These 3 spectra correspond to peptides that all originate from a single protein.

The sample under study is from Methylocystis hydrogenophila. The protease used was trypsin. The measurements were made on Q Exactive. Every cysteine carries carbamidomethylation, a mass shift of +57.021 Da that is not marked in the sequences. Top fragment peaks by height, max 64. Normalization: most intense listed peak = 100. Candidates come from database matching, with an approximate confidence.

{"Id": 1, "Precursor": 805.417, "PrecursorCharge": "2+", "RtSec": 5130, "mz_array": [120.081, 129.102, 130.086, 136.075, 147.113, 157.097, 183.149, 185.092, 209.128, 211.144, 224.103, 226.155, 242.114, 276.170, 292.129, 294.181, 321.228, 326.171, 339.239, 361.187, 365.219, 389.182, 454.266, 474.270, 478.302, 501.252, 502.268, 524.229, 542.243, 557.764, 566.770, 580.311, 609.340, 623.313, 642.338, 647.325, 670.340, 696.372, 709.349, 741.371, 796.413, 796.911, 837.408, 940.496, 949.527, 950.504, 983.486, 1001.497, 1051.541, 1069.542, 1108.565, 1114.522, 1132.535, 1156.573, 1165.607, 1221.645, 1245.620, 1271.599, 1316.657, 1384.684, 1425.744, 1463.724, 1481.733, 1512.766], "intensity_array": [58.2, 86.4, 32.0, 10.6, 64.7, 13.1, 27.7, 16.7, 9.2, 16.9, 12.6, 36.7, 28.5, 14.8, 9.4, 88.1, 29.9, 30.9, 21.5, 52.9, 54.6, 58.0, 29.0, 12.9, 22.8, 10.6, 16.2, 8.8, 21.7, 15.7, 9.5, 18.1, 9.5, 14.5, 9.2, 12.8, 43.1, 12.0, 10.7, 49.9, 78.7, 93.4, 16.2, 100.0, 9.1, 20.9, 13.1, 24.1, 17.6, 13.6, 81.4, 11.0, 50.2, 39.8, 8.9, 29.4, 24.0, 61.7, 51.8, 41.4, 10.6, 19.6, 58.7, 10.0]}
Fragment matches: {"y1 +K": 147.113, "y2 +F": 294.181, "y3 +A": 365.219, "y4 +L": 478.302, "y5 +M": 609.340, "y6 +S": 696.372, "y8 +PF": 940.496, "y9 +E": 1069.542, "y10 +S": 1156.573, "y11 +D": 1271.599, "y12 +L": 1384.684, "y13 +P": 1481.733, "y13(2+)": 741.371, "b2 +KP": 226.155, "b3 +L": 339.239, "b4 +D": 454.266, "b6 +SE": 670.340, "b9 +PFS": 1001.497, "b9(2+)": 501.252, "b10 +M": 1132.535, "b10(2+)": 566.770, "b11 +L": 1245.620, "b11(2+)": 623.313, "b12 +A": 1316.657, "b13 +F": 1463.724, "y1-18": 129.102, "y1-17": 130.086, "y2-18": 276.170, "b2-17": 209.128, "b3-18": 321.228, "b9-18": 983.486, "b10-18": 1114.522, "b10-18(2+)": 557.764, "parent-18(2+)": 796.413, "parent-17(2+)": 796.911, "int. PL-28": 183.149, "int. PL": 211.144, "int. PLD": 326.171, "int. PLDSE": 542.243, "int. PFSMLA": 647.325, "imm(F)": 120.081}
Possible sequences:
* KPLDSEPFSMLAFK	high

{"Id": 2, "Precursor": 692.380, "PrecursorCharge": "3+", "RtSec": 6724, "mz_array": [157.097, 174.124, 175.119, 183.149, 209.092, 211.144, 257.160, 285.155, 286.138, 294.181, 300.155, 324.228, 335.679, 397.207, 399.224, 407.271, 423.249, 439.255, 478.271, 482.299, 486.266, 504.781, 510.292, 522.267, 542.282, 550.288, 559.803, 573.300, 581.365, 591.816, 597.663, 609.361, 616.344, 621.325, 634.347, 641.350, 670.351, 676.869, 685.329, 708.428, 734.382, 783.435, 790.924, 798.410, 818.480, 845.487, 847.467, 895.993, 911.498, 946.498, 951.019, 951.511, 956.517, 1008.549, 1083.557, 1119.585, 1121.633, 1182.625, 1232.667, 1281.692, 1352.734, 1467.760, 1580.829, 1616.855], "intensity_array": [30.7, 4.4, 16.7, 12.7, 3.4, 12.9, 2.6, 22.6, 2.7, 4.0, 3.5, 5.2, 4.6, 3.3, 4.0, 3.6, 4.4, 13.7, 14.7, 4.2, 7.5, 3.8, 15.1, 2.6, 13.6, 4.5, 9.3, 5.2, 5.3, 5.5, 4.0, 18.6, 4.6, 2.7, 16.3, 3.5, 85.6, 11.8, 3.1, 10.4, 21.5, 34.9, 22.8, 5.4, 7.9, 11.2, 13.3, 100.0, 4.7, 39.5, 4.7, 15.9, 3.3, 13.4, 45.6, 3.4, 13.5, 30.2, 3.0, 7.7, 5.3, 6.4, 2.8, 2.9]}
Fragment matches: {"y1 +R": 175.119, "y4 +PVD": 486.266, "y5 +S": 573.300, "y6 +P": 670.351, "y6(2+)": 335.679, "y7 +L": 783.435, "y8 +Y": 946.498, "y9 +H": 1083.557, "y9(2+)": 542.282, "y10 +V": 1182.625, "y10(2+)": 591.816, "y11 +V": 1281.692, "y11(2+)": 641.350, "y12 +A": 1352.734, "y12(2+)": 676.869, "y13 +D": 1467.760, "y13(2+)": 734.382, "y14 +L": 1580.829, "y14(2+)": 790.924, "y15(2+) +L": 847.467, "y16(2+) +P": 895.993, "y16(3+)": 597.663, "b2 +GV": 157.097, "b3 +Q": 285.155, "b18(2+)": 951.019, "y17-17(2+)": 951.511, "a3": 257.160, "int. PL-28": 183.149, "int. PL": 211.144, "int. DAV": 286.138, "int. LDA": 300.155, "int. PLL": 324.228, "int. LDAV": 399.224, "int. PLLD": 439.255, "int. PLLDA": 510.292, "int. PLLDAV": 609.361}
Possible sequences:
* GVQPLLDAVVHYLPSPVDR	high

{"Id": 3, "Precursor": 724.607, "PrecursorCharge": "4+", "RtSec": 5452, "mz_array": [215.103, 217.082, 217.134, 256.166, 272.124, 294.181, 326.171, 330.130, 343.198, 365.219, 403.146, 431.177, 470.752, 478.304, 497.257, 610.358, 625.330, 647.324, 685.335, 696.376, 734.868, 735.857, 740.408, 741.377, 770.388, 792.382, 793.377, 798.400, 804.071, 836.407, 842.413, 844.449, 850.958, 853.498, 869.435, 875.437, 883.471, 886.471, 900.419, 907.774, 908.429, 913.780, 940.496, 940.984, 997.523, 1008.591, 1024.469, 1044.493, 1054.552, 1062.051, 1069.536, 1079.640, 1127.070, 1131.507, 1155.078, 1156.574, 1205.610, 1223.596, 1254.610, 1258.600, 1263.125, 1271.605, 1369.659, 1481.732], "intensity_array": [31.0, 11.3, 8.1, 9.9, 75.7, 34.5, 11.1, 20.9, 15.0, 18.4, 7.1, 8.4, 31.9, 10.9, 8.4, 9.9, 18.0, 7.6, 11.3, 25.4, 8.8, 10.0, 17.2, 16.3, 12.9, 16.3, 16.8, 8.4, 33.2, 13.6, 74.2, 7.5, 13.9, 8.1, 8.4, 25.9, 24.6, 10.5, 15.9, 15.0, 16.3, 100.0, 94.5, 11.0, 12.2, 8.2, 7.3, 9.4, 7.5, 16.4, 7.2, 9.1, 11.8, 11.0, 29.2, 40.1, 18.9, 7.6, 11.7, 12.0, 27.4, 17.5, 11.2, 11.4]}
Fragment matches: {"y2 +FK": 294.181, "y3 +A": 365.219, "y4 +L": 478.304, "y6 +SM": 696.376, "y8 +PF": 940.496, "y8(2+)": 470.752, "y9 +E": 1069.536, "y10 +S": 1156.574, "y11 +D": 1271.605, "y13 +PL": 1481.732, "y13(2+)": 741.377, "y15(2+) +RK": 883.471, "y16(2+) +D": 940.984, "y17(2+) +L": 997.523, "y18(2+) +E": 1062.051, "y20(2+) +GE": 1155.078, "y20(3+)": 770.388, "y21(2+) +T": 1205.610, "y21(3+)": 804.071, "y22(2+) +D": 1263.125, "y22(3+)": 842.413, "y23(3+) +V": 875.437, "y24(3+) +D": 913.780, "b3 +GVD": 272.124, "y22-17(2+)": 1254.610, "int. VD": 215.103, "int. DT": 217.082, "int. PLD": 326.171, "int. DVD": 330.130, "int. DTGE": 403.146, "int. DVDT": 431.177, "int. PFSMLA": 647.324}
Possible sequences:
* GVDVDTGEELDRKPLDSEPFSMLAFK	high

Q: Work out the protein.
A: Elongation factor G (fusA, A0A3G8M7C7, Methylocystis rosea).

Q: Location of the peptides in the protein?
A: GVQPLLDAVVHYLPSPVDR (267-285), GVDVDTGEELDRKPLDSEPFSMLAFK (290-315), KPLDSEPFSMLAFK (302-315).

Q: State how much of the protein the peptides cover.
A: The covered part amounts to 45 of 691 residues (7%).